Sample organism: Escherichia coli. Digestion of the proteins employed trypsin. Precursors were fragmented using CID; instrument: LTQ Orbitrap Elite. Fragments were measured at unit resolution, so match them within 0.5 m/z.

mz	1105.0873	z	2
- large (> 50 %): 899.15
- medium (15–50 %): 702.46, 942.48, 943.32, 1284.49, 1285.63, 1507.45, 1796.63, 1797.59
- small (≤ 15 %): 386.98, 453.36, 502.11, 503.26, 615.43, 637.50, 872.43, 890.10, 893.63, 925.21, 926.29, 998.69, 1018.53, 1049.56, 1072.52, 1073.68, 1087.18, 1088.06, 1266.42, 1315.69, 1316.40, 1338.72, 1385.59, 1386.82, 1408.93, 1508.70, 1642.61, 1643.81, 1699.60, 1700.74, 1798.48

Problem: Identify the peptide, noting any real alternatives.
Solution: IVISPGPC[Carbamidomethyl]TPDEAGISLDVIR [99%]

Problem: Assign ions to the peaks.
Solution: y3 (386.98) | y4 (502.11) | y5 (615.43) | y6 (702.46) | y8 (872.43) | y17++ (899.15) | b9 (925.21) | y9-NH3 (926.29) | y18++ (942.48) | y19++ (998.69) | y10 (1072.52) | y12 (1284.49) | y12 M+1 (1285.63) | y13 (1385.59) | b15 (1507.45) | y15 (1642.61) | y16 (1699.60) | y16 M+1 (1700.74) | y17 (1796.63) | y17 M+1 (1797.59)

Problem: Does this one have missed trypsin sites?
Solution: None present.

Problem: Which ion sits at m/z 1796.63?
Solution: m/z 1796.63 represents y17, namely the last 17 residues (PGPCTPDEAGISLDVIR), charge 1+.

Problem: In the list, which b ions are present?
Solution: b9 and b15.

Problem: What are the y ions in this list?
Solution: y3, y4, y5, y6, y8, y10, y12, y13, y15, y16, y17, y18 and y19.